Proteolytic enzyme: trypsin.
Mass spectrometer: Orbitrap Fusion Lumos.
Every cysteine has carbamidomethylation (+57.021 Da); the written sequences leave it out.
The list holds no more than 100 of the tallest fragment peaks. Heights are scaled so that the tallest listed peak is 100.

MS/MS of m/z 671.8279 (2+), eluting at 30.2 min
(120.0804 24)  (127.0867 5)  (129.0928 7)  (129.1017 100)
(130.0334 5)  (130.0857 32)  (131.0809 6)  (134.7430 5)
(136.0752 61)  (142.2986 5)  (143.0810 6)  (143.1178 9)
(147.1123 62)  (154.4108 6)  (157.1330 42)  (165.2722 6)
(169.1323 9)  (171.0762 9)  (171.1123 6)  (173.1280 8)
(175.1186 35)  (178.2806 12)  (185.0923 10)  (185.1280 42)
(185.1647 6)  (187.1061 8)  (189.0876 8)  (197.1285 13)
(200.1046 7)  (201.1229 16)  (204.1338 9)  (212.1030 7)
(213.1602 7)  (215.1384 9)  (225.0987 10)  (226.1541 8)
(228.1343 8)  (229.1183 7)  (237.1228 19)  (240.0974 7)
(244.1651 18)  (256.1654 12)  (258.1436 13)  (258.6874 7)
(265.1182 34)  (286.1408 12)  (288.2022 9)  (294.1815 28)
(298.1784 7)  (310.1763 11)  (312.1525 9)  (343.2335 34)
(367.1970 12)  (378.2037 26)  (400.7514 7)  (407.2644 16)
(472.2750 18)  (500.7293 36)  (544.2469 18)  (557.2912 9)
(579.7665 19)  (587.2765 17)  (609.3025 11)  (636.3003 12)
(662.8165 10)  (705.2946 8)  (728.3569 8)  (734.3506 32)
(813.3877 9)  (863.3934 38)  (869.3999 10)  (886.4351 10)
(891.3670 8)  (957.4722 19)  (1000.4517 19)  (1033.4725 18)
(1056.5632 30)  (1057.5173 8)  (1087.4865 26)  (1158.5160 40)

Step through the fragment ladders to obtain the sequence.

With m/z 671.8279 and charge 2+, the precursor has a neutral mass of 1341.641 Da.

Reading the y ions from the C-terminus, with water plus a proton (19.018) as the start:
y1 147.1123: +128.0945 = K
y2 310.1763: +163.0640 = Y
y3 367.1970: +57.0207 = G
y5 587.2765: +220.0795 = possibly G + Y
y6 734.3506: +147.0741 = F
y7 863.3934: +129.0428 = E
y8 1000.4517: +137.0583 = H
y9 1087.4865: +87.0348 = S
y10 1158.5160: +71.0295 = A
The whole peptide (MH+) lies 184.13 above the last y ion, matching possibly A + L/I

b series, reading in from the N-terminus, initial value a proton (1.007):
b2 185.1280: +184.1207 = possibly A + L/I
b3 256.1654: +71.0374 = A
b ion 609.3025: +353.1371 = a gap that this step does not resolve
b ion 813.3877: +204.0852 = possibly F + G
b ion 1033.4725: +220.0848 = possibly G + Y
Last b ion to whole peptide (MH+, less water): 291.17 = possibly K + Y

Across the two ladders, b 813.3877 to the complement of y 587.2765: 57.01 = G
Across the two ladders, b 813.3877 to the complement of y 367.1970: 163.07 = Y

From these steps alone: <gap 184.1207>ASHEFGYGYK.

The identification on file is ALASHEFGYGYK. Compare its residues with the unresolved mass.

184.1207 = AL (calculated 184.121)
Its calculated mass is 1341.635 Da, and the precursor gives 1341.641.

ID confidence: 99%
Peaks accounted for:
147.1123 y1
310.1763 y2
367.1970 y3
587.2765 y5
734.3506 y6
863.3934 y7
1000.4517 y8
500.7293 y8(2+)
1087.4865 y9
544.2469 y9(2+)
1158.5160 y10
579.7665 y10(2+)
636.3003 y11(2+)
185.1280 b2
256.1654 b3
609.3025 b6
813.3877 b8
1033.4725 b10
129.1017 y1-H2O
130.0857 y1-NH3
157.1330 a2
662.8165 parent-H2O(2+)
225.0987 internal-SH
120.0804 imm(F)
136.0752 imm(Y)